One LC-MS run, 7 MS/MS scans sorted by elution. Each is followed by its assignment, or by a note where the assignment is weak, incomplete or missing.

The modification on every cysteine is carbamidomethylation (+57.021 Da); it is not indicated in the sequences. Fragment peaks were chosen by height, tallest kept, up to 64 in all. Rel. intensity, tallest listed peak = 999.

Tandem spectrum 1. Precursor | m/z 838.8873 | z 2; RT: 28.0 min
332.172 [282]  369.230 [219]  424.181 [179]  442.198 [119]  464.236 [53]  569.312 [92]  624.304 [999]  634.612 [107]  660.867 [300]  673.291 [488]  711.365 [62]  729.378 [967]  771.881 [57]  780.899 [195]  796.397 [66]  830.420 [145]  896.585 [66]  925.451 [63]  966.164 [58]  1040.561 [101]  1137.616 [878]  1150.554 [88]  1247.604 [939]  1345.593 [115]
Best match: TPSSS[+79.9663]PPITPPASETK [35%] or T[+79.9663]PSSSPPITPPASETK [30%] or TPS[+79.9663]SSPPITPPASETK [15%] or TPSS[+79.9663]SPPITPPASETK [10%]
Assigned peaks for the leading candidate: b5-H3PO4 (442.198) | y4 (464.236) | y11++ (569.312) | y7-H2O (711.365) | y7 (729.378) | y8 (830.420) | y10 (1040.561) | y11 (1137.616)

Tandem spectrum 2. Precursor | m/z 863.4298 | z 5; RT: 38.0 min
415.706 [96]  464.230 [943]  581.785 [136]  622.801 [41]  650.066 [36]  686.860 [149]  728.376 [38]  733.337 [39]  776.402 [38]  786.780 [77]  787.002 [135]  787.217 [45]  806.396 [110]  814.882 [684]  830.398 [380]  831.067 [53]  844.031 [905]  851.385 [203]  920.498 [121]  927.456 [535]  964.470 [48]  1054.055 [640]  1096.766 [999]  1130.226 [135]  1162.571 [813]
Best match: DIVIEMEDTKPLLASKCLSSMSTALSKMAS[+79.9663]PATVHLTEK [35%] or ATPDPDPEDRGPRPGSPSALLPGPGRPPPPPT[+79.9663]KPPETEAQR via the M+1 peak [15%] or DIVIEMEDTKPLLASKCLSSMSTALSKMASPATVHLT[+79.9663]EK [10%] or DIVIEMEDTKPLLASKCLSSMSTALSKMASPAT[+79.9663]VHLTEK [10%]
Assigned peaks for the leading candidate: y10++ (581.785) | b14-NH3++ (776.402) | b7 (830.398) | y10 (1162.571)

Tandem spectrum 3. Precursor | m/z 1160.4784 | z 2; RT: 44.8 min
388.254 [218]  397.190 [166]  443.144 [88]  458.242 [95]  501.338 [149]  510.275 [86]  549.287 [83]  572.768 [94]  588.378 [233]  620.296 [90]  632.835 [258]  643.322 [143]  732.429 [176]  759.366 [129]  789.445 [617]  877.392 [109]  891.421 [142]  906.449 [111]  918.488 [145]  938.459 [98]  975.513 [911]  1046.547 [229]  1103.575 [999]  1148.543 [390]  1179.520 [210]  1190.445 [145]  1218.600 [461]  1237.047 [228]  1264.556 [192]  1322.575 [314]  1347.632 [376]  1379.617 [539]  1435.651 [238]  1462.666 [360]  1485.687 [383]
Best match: AFVEDS[+79.9663]EDEDGAGEGGSSLLQK [99%]
Assigned peaks: y3 (388.254) | y4 (501.338) | y5 (588.378) | y7 (732.429) | y8 (789.445) | y9 (918.488) | y10 (975.513) | y11 (1046.547) | y12 (1103.575) | y13 (1218.600) | y14 (1347.632) | y15 (1462.666)

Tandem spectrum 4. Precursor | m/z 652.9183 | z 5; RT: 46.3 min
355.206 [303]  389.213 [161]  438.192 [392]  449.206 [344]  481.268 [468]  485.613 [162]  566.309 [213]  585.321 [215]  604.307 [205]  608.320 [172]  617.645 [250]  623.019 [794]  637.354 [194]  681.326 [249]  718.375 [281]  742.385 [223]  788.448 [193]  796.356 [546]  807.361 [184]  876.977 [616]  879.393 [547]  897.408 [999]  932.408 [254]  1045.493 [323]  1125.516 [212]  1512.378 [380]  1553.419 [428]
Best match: RPTPNDDTLDEGVGLVHSNIATEHIPS[+79.9663]PAK [90%]
Assigned peaks: b3 (355.206) | b8++ (449.206) | y5-H3PO4 (481.268) | b5 (566.309) | y17+++ (617.645) | b6 (681.326) | y14-H3PO4++ (742.385) | b7 (796.356) | y17-H3PO4++ (876.977) | b8-H2O (879.393) | b8 (897.408) | b10 (1125.516)

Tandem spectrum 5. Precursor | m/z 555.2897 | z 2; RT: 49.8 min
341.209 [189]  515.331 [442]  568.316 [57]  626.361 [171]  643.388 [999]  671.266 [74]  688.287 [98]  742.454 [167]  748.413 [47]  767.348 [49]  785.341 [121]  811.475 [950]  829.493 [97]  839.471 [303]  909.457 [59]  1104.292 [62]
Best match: SLS[+79.9663]VQNLIR [90%] or S[+79.9663]LSVQNLIR [10%]
Assigned peaks for the leading candidate: y4 (515.331) | y5-NH3 (626.361) | y5 (643.388) | y6 (742.454) | y7-H3PO4 (811.475) | y7 (909.457)

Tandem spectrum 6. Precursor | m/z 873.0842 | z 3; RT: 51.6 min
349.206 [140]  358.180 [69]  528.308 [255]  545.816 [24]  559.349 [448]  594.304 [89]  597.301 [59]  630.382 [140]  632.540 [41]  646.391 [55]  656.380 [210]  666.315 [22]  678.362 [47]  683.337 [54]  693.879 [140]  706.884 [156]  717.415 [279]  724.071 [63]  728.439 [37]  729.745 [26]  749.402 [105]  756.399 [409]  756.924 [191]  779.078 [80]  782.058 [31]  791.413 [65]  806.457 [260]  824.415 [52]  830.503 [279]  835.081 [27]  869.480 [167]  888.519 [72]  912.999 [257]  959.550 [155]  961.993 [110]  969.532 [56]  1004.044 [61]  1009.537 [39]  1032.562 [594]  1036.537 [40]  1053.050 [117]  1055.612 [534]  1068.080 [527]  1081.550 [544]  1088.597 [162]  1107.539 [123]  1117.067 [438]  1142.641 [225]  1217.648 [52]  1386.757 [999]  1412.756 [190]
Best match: TGQAGS[+79.9663]LSGS[+79.9663]PKPFSPQLSAPITTK [95%]
Assigned peaks: y3 (349.206) | y10++ (528.308) | y5 (559.349) | b7-H3PO4 (597.301) | y6 (630.382) | y13++ (693.879) | y7 (717.415) | y15++ (806.457) | y8 (830.503) | y17-H3PO4++ (869.480) | y18-H3PO4++ (912.999) | y18++ (961.993) | y19-H3PO4++ (969.532) | y19-H2O++ (1009.537) | y20-H3PO4++ (1053.050) | y10 (1055.612) | y21-H3PO4++ (1081.550) | y22-H3PO4++ (1117.067) | y11 (1142.641) | y13 (1386.757)

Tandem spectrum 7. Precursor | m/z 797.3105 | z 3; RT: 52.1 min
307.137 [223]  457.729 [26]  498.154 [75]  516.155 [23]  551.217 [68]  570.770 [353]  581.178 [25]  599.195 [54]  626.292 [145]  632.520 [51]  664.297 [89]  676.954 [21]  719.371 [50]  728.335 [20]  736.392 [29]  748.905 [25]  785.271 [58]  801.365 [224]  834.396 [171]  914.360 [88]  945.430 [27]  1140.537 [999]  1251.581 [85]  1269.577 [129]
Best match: GYTS[+79.9663]DDDTWEPEIHLEDCK [45%] or GYT[+79.9663]SDDDTWEPEIHLEDCK [25%] or GY[+79.9663]TSDDDTWEPEIHLEDCK [15%] or GYTSDDDT[+79.9663]WEPEIHLEDCK [5%]
Assigned peaks for the leading candidate: y7++ (457.729) | y4 (551.217) | y9++ (570.770) | y10-H2O++ (626.292) | y5 (664.297) | PEIHLE internal (719.371) | y11++ (728.335) | y6 (801.365) | y9 (1140.537) | y10-H2O (1251.581) | y10 (1269.577)

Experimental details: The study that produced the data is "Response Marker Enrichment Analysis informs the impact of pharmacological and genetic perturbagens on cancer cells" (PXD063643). Organism: Homo sapiens. Sample conditions: strain: HL-60; material: acute myeloid leukaemia cell line cells; health: acute myeloid leukaemia; treatment: cytarabine; dose: 2 µM; time: 6 h; extract: phosphopeptide enrichment (TiO2). Digestion of the proteins employed trypsin. Source instrument: Q Exactive.